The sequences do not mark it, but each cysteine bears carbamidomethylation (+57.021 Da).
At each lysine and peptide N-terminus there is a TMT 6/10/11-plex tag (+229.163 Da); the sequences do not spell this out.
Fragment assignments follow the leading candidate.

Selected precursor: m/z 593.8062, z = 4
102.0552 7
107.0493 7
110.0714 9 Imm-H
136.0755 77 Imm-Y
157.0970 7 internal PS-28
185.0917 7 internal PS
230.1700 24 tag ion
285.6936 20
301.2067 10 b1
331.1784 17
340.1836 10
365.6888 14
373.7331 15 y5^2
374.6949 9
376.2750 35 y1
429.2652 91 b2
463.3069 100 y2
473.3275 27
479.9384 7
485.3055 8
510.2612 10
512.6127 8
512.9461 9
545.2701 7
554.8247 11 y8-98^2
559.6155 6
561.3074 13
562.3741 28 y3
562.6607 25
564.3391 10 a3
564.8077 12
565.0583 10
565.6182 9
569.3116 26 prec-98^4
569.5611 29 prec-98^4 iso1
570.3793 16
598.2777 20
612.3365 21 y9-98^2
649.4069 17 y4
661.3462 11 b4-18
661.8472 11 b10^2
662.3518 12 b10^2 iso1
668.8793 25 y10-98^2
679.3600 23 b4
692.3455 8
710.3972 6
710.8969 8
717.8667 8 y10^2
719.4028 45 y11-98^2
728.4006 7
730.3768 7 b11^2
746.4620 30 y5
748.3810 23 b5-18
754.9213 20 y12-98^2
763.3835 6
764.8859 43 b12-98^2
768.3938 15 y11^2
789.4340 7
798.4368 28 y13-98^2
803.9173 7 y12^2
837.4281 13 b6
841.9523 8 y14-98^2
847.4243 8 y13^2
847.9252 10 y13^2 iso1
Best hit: AQYSSATLDRHS[+79.9663]PSVSK
Estimated confidence: 99%
Molecular formula: C93[13C]8H165N26[15N]2O35P; Theoretical neutral mass: 2371.1939 Da; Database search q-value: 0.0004; Protein: Caskin-2 isoform X1 (LOC100334642, A0AC58J4A0); Taxon: Danio rerio; Precursor neutral mass: 2371.196 Da; Residues whose order the peaks leave open: Y3-S4, L8-R10

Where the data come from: Derived from Danio rerio. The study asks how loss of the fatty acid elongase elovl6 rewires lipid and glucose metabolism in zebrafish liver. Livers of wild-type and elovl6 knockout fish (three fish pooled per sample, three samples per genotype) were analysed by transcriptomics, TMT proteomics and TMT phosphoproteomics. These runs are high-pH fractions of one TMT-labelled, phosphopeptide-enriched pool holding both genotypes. Sample details: material: liver; extract: IMAC phosphopeptide enrichment; tmt mix: wild type and elovl6 knockout livers. Digest: trypsin. The spectra come from Q Exactive Plus, and fragmentation was by HCD.